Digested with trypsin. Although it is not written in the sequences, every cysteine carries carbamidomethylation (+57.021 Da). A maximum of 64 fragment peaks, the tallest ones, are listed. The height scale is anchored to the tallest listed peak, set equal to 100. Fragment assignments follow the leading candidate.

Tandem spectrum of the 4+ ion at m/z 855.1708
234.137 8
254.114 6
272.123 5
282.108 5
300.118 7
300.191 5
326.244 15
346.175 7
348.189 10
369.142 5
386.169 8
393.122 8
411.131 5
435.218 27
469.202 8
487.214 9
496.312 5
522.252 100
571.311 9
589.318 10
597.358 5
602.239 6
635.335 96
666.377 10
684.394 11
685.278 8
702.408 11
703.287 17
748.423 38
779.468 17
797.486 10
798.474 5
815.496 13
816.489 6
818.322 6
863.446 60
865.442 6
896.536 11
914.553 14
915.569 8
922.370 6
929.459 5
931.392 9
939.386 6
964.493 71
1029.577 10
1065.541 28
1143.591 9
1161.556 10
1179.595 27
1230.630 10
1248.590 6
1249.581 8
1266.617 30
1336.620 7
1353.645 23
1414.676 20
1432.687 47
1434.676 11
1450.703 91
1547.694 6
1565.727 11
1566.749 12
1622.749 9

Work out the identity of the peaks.
m/z 254.114: int. PSS-H2O
m/z 272.123: int. PSS
m/z 282.108: int. DPS-H2O
m/z 300.118: int. DPS
m/z 300.191: int. LVS
m/z 326.244: b3
m/z 348.189: y3
m/z 386.169: int. PSSN
m/z 393.122: int. SCY-H2O
m/z 411.131: int. SCY
m/z 435.218: y4
m/z 487.214: int. PSSNT
m/z 496.312: b5-H2O
m/z 522.252: y5
m/z 597.358: b6-H2O
m/z 635.335: y6
m/z 684.394: b7-H2O
m/z 702.408: b7
m/z 748.423: y7
m/z 797.486: b8-H2O
m/z 815.496: b8
m/z 863.446: y8
m/z 896.536: b9-H2O
m/z 914.553: b9
m/z 964.493: y9
m/z 1029.577: b10
m/z 1065.541: y10
m/z 1179.595: y11
m/z 1249.581: y12-NH3
m/z 1266.617: y12
m/z 1336.620: y13-NH3
m/z 1353.645: y13
m/z 1432.687: y14-H2O
m/z 1450.703: y14
m/z 1565.727: y15

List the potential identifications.
1) LLVSTTSLVDNSCYSIVDPSSNTTDIISSNSK: confident, 99%

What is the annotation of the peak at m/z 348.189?
Assignment for m/z 348.189: y3, i.e. the last 3 residues (NSK), charge 1+.